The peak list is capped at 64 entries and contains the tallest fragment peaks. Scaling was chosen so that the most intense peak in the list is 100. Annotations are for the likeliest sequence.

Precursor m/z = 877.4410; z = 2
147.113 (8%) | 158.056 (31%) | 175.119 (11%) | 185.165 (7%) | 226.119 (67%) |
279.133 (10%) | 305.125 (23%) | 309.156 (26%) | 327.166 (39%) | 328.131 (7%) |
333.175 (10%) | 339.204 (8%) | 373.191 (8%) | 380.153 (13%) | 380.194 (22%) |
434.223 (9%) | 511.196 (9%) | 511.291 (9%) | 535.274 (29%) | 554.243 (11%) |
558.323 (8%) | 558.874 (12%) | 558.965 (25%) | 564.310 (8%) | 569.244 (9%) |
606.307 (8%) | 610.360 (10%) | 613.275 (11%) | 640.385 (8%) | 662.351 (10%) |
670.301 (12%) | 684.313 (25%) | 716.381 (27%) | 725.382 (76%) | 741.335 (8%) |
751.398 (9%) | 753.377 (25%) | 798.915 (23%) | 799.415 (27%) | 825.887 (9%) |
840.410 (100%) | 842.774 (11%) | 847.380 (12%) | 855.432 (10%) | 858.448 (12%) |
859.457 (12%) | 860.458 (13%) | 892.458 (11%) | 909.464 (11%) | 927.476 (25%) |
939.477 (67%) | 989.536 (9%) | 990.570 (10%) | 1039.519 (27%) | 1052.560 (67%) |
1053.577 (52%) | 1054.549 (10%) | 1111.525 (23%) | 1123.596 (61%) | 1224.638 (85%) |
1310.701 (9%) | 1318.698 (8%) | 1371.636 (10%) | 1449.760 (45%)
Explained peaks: 840.41: y_8, 1224.64: y_12, 725.38: y_14^2, 939.48: y_9, 226.12: internal PQ, 1052.56: y_10, 1123.60: y_11, 1449.76: y_14, 327.17: internal PQT, 158.06: b_1, 535.27: y_5, 716.38: y_14-H2O^2, 799.42: y_15^2+i, 309.16: internal PQT-H2O, 753.38: y_7, 684.31: b_6-H2O, 798.92: y_15^2, 305.13: b_2, 613.28: b_5-H2O, 333.18: y_3, 434.22: y_4, 606.31: y_6, 147.11: y_1
Top candidate: (+43.01)-NFPQTALVSFATTGEK (confidence 99%)
PTMs: carbamylation on the N-terminus
Formula: C78H120N20O26
Theoretical neutral mass: 1752.8683 Da
Explained intensity: 63%
Bonds covered: 13 of 15
Protein's organism: Homo sapiens
Neutral mass: 1752.867 Da

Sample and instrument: Source species: Homo sapiens. Recorded for this sample: strain: NB4; material: cells; medium: RPMI-1640; method: label-free nanoLC-MS/MS, Q Exactive, Top10 HCD. Proteins were subjected to digestion with trypsin. The data were collected using HCD fragmentation.